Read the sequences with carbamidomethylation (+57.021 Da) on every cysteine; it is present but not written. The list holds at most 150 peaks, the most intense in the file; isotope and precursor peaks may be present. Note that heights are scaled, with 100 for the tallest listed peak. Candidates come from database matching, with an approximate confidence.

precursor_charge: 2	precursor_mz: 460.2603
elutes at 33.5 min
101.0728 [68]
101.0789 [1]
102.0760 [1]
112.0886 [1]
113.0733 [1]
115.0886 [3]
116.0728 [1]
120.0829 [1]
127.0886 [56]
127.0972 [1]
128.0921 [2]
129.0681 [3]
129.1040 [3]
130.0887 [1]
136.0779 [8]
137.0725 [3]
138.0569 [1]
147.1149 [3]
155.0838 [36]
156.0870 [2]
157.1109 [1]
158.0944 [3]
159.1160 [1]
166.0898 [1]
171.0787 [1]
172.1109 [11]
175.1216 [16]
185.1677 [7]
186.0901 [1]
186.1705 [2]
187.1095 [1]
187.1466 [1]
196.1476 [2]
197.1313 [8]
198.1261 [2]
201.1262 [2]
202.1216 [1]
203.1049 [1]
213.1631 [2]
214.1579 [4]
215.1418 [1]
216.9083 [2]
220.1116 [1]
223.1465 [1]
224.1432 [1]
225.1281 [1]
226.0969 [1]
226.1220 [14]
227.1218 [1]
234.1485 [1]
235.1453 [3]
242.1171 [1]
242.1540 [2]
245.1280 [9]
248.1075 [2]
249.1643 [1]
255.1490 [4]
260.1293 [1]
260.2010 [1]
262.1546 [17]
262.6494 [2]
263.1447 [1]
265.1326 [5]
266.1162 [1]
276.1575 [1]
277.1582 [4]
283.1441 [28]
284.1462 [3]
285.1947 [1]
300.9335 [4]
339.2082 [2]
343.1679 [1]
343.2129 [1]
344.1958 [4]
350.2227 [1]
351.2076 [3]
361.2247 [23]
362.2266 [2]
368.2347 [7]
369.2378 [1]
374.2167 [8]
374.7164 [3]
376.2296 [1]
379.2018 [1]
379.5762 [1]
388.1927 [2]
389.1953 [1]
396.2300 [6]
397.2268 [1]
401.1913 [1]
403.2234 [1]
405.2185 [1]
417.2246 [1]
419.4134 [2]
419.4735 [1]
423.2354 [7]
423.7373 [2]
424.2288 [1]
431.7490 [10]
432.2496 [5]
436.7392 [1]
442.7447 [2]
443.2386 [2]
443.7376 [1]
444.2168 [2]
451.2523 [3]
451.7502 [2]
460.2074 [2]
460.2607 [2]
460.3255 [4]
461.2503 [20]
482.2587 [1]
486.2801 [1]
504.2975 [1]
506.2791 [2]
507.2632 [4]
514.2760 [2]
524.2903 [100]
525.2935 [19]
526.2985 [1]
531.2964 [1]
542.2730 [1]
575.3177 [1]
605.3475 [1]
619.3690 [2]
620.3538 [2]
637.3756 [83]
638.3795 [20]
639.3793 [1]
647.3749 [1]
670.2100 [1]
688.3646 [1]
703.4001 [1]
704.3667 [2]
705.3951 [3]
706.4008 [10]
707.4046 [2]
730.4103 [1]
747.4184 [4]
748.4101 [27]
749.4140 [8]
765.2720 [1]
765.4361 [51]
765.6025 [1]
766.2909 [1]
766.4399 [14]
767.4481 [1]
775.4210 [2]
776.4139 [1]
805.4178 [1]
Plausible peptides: {"GPQIYVSR": "99%"}
Mods: none; Formula: C41H66N12O12; Mass error: +14.9 ppm; Bonds covered: 7 of 7; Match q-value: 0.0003; Taxon: Brochothrix thermosphacta; Measured neutral mass: 918.506 Da
Ion assignments:
y1	175.1216
y2	262.1546
y3	361.2247
y4	524.2903
y4(2+)	262.6494
y5	637.3756
y6	765.4361
y7(2+)	431.7490
b2	155.0838
b3	283.1441
b4	396.2300
y1-H2O	157.1109
y1-NH3	158.0944
y2-NH3	245.1280
y3-H2O	343.2129
y3-NH3	344.1958
y4-H2O	506.2791
y4-NH3	507.2632
y5-H2O	619.3690
y5-NH3	620.3538
y6-H2O	747.4184
y6-NH3	748.4101
y6-H2O(2+)	374.2167
y7-NH3(2+)	423.2354
b2-H2O	137.0725
b3-H2O	265.1326
b3-NH3	266.1162
b4-NH3	379.2018
b5-NH3	542.2730
a2	127.0886
a3	255.1490
a4	368.2347
precursor-H2O(2+)	451.2523
precursor(2+)	460.2607
int VS-CO	159.1160
int VS	187.1095
int PQ-CO	198.1261
int QI-CO	214.1579
int PQ	226.1220
int YV-CO	235.1453
int QI	242.1540
int IY-CO	249.1643
int YV	263.1447
int IY	277.1582
int PQI	339.2082
int IYV	376.2296
int QIY	405.2185
immonium Q	101.0728
immonium R-NH3	112.0886
immonium Y	136.0779
immonium Q 13C	102.0760
a2 13C	128.0921
b2 13C	156.0870
b3 13C	284.1462
y3 13C	362.2266
a4 13C	369.2378
y6-H2O(2+) 13C	374.7164
y7-NH3(2+) 13C	423.7373
y7(2+) 13C	432.2496
precursor-H2O(2+) 13C	451.7502
y4 13C	525.2935
y4 13C2	526.2985
y5 13C	638.3795
y5 13C2	639.3793
y6-NH3 13C	749.4140
y6 13C	766.4399
y6 13C2	767.4481

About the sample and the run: Experimental condition: material: bacterial cells; medium: meat simulation medium; time: exponential growth phase. Protease for the digest: trypsin. Peptides were fragmented with HCD and the spectra were recorded on Q Exactive HF-X.